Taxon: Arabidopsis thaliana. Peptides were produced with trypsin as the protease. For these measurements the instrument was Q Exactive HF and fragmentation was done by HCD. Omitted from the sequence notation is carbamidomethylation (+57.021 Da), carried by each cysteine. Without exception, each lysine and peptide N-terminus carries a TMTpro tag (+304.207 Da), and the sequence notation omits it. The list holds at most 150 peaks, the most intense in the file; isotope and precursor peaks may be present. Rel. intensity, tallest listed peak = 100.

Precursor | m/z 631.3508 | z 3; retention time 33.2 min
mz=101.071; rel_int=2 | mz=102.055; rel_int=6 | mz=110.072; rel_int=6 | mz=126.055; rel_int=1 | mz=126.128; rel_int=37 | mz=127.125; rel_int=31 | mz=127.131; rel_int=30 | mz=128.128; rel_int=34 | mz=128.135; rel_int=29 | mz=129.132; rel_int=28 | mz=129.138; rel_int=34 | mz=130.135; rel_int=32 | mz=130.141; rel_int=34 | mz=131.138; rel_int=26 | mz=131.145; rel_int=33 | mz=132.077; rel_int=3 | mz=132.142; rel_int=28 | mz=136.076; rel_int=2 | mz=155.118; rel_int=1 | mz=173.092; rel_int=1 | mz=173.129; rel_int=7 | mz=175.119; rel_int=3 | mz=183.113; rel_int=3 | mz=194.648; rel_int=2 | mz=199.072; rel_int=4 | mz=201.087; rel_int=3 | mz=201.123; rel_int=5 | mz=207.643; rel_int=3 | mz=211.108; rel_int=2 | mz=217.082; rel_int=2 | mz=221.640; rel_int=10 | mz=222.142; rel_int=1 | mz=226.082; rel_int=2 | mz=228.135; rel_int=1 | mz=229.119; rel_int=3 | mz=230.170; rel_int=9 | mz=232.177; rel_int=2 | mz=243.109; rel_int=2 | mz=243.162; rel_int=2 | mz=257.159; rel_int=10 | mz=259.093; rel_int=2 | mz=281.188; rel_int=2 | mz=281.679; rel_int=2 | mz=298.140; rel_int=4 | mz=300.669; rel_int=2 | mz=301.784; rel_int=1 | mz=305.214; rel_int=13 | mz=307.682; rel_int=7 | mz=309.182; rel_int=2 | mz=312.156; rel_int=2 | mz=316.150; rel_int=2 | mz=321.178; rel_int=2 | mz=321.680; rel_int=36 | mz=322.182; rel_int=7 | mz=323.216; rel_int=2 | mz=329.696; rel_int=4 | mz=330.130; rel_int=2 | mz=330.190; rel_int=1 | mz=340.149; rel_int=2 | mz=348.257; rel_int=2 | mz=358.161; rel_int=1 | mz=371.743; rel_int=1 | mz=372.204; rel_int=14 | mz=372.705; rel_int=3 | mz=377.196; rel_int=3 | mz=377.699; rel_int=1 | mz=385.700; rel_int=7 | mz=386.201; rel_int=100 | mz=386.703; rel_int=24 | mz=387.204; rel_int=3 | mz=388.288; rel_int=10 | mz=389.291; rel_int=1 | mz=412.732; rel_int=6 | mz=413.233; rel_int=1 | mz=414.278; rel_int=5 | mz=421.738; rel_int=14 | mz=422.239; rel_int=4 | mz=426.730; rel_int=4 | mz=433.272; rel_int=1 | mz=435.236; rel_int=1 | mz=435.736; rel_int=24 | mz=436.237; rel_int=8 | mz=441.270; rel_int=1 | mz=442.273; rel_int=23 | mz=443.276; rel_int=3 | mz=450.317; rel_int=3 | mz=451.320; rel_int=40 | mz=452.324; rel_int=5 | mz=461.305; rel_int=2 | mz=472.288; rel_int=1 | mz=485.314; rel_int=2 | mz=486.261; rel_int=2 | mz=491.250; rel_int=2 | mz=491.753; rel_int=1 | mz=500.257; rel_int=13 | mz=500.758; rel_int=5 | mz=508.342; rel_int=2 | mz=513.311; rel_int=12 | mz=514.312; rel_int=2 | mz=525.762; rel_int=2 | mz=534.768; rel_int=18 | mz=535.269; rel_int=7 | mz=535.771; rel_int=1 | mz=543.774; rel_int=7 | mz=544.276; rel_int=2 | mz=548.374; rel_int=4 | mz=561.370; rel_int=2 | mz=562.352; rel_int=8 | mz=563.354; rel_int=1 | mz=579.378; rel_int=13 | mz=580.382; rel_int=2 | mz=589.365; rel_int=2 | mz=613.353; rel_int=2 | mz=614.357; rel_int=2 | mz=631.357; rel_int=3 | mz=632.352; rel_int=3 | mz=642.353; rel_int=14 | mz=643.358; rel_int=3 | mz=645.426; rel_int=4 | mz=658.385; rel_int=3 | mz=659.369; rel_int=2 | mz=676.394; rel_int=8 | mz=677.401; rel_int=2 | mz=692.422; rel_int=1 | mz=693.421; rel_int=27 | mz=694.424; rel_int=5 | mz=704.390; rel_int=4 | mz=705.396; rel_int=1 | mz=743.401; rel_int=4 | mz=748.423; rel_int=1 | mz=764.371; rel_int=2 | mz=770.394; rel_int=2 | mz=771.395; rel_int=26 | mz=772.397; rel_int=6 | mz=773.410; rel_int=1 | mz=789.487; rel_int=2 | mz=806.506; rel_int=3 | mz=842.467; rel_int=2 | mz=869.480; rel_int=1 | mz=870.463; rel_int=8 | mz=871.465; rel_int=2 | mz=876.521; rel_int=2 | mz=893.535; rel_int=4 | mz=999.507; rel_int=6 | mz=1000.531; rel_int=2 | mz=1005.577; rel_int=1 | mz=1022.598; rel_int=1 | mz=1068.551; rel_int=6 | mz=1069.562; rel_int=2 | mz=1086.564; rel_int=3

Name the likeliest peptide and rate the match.
HAEEVESINQK (confident, 99%)

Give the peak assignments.
386.201 b4 2+; 451.320 y1; 126.128 reporter; 321.680 b3 2+; 128.128 reporter; 130.141 reporter; 129.138 reporter; 131.145 reporter; 130.135 reporter; 127.125 reporter; 127.131 reporter; 128.135 reporter; 129.132 reporter; 132.142 reporter; 693.421 y3; 131.138 reporter; 771.395 b4; 386.703 b4 2+ 13C; 435.736 b5 2+; 442.273 b1; 534.768 b7-H2O 2+; 642.353 b3; 579.378 y2; 305.214 intact tag; 500.257 b6 2+; 513.311 b2; 257.159 b2 2+; 221.640 b1 2+; 436.237 b5 2+ 13C; 562.352 y2-NH3; 676.394 y3-NH3; 870.463 b5; 173.129 internal SI-CO; 535.269 b7-H2O 2+ 13C; 543.774 b7 2+; 322.182 b3 2+ 13C; 110.072 immonium H; 772.397 b4 13C; 102.055 immonium E; 999.507 b6; 452.324 y1 13C; 694.424 y3 13C; 414.278 a1; 201.123 internal SI; 500.758 b6 2+ 13C; 426.730 b5-H2O 2+; 743.401 a4; 199.072 internal ES-H2O; 893.535 y5; 298.140 internal VES-H2O; 229.119 internal EV; 387.204 b4 2+ 13C2; 183.113 internal SI-H2O; 377.196 b4-H2O 2+; 806.506 y4; 643.358 b3 13C; 201.087 internal AE; 443.276 b1 13C; 211.108 internal EV-H2O; 842.467 a5; 561.370 y2-H2O; 316.150 internal VES; 217.082 internal ES; 491.250 b6-H2O 2+; 544.276 b7 2+ 13C; 330.130 internal AEE; 677.401 y3-NH3 13C; 871.465 b5 13C; 580.382 y2 13C; 281.679 y2-NH3 2+; 514.312 b2 13C; 259.093 internal EE; 243.109 internal NQ; 101.071 immonium Q; 485.314 a2; 340.149 internal EEV-H2O; 563.354 y2-NH3 13C; 173.092 internal AE-CO; 358.161 internal EEV; 535.771 b7-H2O 2+ 13C2; 228.135 internal IN; 222.142 b1 2+ 13C; 491.753 b6-H2O 2+ 13C; 377.699 b4-H2O 2+ 13C

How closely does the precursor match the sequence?
Against the calculated m/z of 631.3505, the error is +0.5 ppm.

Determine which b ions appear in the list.
b1, b2, b3, b4, b5, b6 and b7.

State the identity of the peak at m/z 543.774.
For m/z 543.774, the assignment is b7 2+: the first 7 residues (HAEEVES), charge 2+.

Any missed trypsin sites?
No missed sites.